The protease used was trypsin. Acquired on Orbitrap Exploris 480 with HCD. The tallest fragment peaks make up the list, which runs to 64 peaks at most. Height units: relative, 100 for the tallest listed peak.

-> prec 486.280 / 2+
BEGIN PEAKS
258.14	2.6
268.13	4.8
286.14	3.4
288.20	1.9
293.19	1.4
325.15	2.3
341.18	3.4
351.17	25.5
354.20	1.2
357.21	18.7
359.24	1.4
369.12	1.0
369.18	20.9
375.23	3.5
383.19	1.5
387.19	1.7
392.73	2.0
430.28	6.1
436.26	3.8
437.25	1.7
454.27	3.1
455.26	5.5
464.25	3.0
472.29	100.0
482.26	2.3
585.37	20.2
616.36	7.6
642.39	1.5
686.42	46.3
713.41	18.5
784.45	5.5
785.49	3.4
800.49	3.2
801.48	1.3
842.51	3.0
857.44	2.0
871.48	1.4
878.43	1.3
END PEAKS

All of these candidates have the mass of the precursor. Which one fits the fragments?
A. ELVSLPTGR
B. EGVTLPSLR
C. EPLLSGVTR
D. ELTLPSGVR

Choice B (EGVTLPSLR).

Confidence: secure
Assigned peaks: 472.29 y4, 686.42 y6, 369.18 b4-H2O, 585.37 y5, 455.26 y4-NH3, 268.13 b3-H2O, 375.23 y3, 286.14 b3, 785.49 y7, 454.27 y4-H2O, 842.51 y8, 258.14 a3, 482.26 b5-H2O, 288.20 y2, 387.19 b4, 293.19 y5++